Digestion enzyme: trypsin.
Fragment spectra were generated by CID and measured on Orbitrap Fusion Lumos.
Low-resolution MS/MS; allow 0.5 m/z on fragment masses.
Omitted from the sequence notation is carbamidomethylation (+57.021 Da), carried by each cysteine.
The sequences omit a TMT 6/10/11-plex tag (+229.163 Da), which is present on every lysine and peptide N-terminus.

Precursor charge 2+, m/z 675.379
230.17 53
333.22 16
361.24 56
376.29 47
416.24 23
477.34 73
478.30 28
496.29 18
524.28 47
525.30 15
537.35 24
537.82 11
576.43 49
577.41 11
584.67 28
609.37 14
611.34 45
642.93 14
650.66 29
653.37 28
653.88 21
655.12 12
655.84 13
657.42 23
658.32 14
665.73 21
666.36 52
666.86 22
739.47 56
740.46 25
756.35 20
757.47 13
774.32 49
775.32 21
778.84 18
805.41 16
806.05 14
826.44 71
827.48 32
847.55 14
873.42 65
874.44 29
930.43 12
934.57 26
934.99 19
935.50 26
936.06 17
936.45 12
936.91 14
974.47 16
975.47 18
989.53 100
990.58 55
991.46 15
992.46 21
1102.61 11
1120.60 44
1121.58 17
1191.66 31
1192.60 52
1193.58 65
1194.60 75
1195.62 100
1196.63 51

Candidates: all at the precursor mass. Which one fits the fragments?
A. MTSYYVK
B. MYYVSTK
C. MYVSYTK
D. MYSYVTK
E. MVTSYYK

Option D. b and y ions matched: 4 for A, 8 for B, 8 for C, 12 for D and 4 for E.

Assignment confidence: 99%
Peak labels:
333.22  a1+
361.24  b1+
376.29  y1+
477.34  y2+
478.30  y2+ isotope
496.29  a2+
524.28  b2+
525.30  b2+ isotope
576.43  y3+
577.41  y3+ isotope
611.34  b3+
666.36  precursor-H2O++
739.47  y4+
740.46  y4+ isotope
756.35  b4-H2O+
757.47  b4-H2O+ isotope
774.32  b4+
775.32  b4+ isotope
826.44  y5+
827.48  y5+ isotope
873.42  b5+
874.44  b5+ isotope
974.47  b6+
989.53  y6+
990.58  y6+ isotope